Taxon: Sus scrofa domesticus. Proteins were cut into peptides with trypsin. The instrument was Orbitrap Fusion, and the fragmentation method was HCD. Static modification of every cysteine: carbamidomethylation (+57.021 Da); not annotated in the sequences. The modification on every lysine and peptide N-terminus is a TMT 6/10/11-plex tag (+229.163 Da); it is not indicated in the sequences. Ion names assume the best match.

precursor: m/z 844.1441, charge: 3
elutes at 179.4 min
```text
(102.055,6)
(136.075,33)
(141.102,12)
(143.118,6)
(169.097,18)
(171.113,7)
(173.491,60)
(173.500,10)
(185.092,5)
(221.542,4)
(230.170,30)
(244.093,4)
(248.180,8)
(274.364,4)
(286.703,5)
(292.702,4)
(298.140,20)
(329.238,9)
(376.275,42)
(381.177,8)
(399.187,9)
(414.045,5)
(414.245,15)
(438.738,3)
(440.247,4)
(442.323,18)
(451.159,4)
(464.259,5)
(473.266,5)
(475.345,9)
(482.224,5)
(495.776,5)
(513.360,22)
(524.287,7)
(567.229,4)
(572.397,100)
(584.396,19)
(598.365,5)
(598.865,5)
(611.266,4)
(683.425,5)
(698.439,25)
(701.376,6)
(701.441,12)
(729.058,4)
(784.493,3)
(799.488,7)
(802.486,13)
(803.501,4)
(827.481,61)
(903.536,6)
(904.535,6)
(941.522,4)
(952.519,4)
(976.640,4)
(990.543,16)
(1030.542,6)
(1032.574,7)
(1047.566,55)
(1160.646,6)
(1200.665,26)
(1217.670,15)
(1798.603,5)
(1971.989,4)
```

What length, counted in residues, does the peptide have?
It has 20 residues.

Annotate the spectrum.
y(1) +K (376.275) | y(2) +V (475.345) | y(3) +P (572.397) | y(3)^2 (286.703) | y(4) +E (701.441) | y(5) +T (802.486) | y(6) +T (903.536) | y(7) +E (1032.574) | y(9) +PA (1200.665) | b(1) +V (329.238) | b(2) +L (442.323) | b(3) +A (513.360) | b(4) +A (584.396) | b(5) +N (698.439) | b(6) +E (827.481) | b(7) +Y (990.543) | b(8) +G (1047.566) | b(9) +I (1160.646) | b(10) +G (1217.670) | y(4)-H2O (683.425) | b(8)-NH3 (1030.542) | a(6) (799.488) | internal PA-CO (141.102) | internal GI-CO (143.118) | internal PA (169.097) | internal GI (171.113) | internal NE (244.093) | internal PAE (298.140) | internal PAET (399.187) | E immonium (102.055) | Y immonium (136.075) | tag ion (230.170) | y(6) isotope (904.535)

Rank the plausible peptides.
VLAANEYGIGLPAETTEPVK
Posterior probability: 99%

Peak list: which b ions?
b1, b2, b3, b4, b5, b6, b7, b8, b9 and b10.

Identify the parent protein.
Titin (A0A480SN35), residues 20047 to 20066; number of other genes with the same peptide: 19.

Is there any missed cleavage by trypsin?
The peptide contains none.